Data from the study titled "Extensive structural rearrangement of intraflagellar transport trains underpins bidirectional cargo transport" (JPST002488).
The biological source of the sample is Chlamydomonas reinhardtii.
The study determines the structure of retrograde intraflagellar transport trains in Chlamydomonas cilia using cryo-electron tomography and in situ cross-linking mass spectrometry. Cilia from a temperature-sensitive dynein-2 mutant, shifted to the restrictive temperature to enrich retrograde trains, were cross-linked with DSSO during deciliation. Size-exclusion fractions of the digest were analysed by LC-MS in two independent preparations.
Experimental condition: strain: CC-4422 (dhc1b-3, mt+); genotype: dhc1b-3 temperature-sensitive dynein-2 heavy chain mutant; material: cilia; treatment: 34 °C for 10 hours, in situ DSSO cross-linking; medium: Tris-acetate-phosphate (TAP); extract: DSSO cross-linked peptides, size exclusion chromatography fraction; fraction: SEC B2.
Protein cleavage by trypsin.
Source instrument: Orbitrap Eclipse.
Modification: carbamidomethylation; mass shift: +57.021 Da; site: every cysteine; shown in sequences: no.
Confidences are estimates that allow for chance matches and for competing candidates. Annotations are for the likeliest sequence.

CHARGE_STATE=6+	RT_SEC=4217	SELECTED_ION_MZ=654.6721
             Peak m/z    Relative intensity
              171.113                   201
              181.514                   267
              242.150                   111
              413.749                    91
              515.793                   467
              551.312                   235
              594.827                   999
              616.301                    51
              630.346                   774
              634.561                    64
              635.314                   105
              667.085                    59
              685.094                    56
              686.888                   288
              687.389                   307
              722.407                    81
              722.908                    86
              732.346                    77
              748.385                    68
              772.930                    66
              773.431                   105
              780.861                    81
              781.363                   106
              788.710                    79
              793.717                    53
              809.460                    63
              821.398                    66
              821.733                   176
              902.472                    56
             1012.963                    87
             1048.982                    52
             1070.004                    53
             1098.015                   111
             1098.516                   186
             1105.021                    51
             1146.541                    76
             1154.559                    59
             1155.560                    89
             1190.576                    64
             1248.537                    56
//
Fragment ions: 171.113: b2; 242.150: b3; 413.749: y7(2+); 515.793: y9(2+); 551.312: y10(2+); 594.827: y11(2+); 616.301: b12(2+); 630.346: y12(2+); 635.314: int(PHTLAD); 686.888: y13(2+); 687.389: y13(2+)+i; 722.407: y14(2+); 722.908: y14(2+)+i; 732.346: b21(3+); 772.930: y15(2+); 773.431: y15(2+)+i; 780.861: b15(2+); 781.363: b15(2+)+i; 793.717: b23(3+); 809.460: y7-NH3; 1098.015: b21(2+); 1098.516: b21(2+)+i; 1154.559: b22(2+)
Best hit: VAAAFDGNELKDDVDPHTLADIATALASAGFPGEVIRR [0.90]
Elemental formula: C172H272N48O57; Calculated monoisotopic mass: 3921.9861 Da; Cleavages seen: 14 of 37; Taxon: Chlamydomonas reinhardtii; Precursor neutral mass: 3921.989 Da; Order not fixed by the main ion series: V1-A2, A4-D12, D13-D15, P16-D21, G30-F31, P32-R38